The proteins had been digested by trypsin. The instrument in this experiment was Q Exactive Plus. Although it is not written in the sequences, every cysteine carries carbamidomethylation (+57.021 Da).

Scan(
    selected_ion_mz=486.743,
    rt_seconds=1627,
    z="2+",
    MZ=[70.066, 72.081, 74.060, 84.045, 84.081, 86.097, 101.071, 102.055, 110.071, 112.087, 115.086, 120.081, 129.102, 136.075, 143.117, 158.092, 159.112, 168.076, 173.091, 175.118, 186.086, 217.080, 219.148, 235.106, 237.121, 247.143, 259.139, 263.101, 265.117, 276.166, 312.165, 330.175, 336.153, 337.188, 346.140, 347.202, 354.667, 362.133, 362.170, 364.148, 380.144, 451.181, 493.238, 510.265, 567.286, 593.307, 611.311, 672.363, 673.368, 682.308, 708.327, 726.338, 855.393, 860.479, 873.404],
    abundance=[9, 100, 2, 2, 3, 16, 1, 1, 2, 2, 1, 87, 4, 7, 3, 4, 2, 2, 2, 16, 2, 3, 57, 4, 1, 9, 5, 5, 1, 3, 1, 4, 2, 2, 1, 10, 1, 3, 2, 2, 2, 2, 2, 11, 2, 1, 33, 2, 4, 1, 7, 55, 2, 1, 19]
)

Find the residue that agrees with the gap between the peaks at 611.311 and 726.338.
The spacing of 115.027 matches aspartate (D), whose residue mass is 115.027.

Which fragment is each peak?
y1+ = 175.118 | y2+ = 276.166 | y3+ = 347.202 | y4+ = 510.265 | y5+ = 611.311 | y6+ = 726.338 | y7+ = 873.404 | b2+ = 247.143 | b3+ = 362.170 | y1-NH3+ = 158.092 | y2-NH3+ = 259.139 | y3-NH3+ = 330.175 | y4-NH3+ = 493.238 | y5-H2O+ = 593.307 | y6-H2O+ = 708.327 | y6-H2O++ = 354.667 | y7-H2O+ = 855.393 | a2+ = 219.148 | internal-AT = 173.091 | internal-DT = 217.080 | internal-YA = 235.106 | internal-TY-CO = 237.121 | internal-FD = 263.101 | internal-TY = 265.117 | internal-TYA = 336.153 | internal-FDT-H2O = 346.140 | internal-DTY-H2O = 362.133 | internal-FDT = 364.148 | internal-DTY = 380.144 | internal-DTYA = 451.181 | imm(V) = 72.081 | imm(T) = 74.060 | imm(R-NH3) = 112.087 | imm(F) = 120.081 | imm(Y) = 136.075

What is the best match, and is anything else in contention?
1) VFDTYATR, 99%

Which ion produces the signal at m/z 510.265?
m/z 510.265 is identified as y4+, representing the last 4 residues (YATR), charge 1+.